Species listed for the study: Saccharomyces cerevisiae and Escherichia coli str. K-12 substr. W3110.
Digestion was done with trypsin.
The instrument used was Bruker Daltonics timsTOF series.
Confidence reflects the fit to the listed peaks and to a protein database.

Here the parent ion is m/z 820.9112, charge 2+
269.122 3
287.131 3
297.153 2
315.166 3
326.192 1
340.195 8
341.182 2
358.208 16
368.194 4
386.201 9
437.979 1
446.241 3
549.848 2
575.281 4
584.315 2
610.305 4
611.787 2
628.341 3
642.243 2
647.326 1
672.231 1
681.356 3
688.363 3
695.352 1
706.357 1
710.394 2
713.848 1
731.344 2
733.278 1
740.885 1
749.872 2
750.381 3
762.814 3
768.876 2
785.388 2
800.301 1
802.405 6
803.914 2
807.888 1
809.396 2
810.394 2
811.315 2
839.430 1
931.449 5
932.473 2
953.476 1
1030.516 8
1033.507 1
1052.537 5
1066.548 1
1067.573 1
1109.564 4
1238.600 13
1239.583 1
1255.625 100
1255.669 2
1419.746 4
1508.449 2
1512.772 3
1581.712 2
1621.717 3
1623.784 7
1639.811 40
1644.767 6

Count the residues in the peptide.
16 residues in total.

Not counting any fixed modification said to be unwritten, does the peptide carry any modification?
No, none to report.

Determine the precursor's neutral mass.
With 1.00728 as the proton mass, (m/z − 1.00728) × 2 = 1639.808 Da.

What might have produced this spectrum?
AASGVPQVENLENKGQ
Est. probability: 99%
Next best: none in contention

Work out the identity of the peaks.
* 1255.625 = y11
* 358.208 = a5
* 1238.600 = y11-NH3
* 386.201 = b5
* 1030.516 = y9
* 802.405 = y7
* 931.449 = y8
* 575.281 = y5
* 1419.746 = b14-H2O
* 368.194 = b5-H2O
* 269.122 = b4-H2O
* 315.166 = y3-NH3
* 287.131 = b4
* 688.363 = y6
* 446.241 = y4
* 681.356 = internal PQVENL
* 710.394 = b8
* 341.182 = internal SGVP
* 749.872 = y14(2+)
* 785.388 = y15(2+)
* 706.357 = y13(2+)
* 953.476 = b10
* 839.430 = b9
* 1066.548 = b11
* 740.885 = y14-H2O(2+)

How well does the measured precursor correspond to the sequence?
A theoretical m/z of 820.9156 puts the error at -5.3 ppm.

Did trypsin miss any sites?
n = 1; after K14.

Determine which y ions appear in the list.
y4, y5, y6, y7, y8, y9, y11, y13, y14 and y15.

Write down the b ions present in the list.
b4, b5, b8, b9, b10 and b11.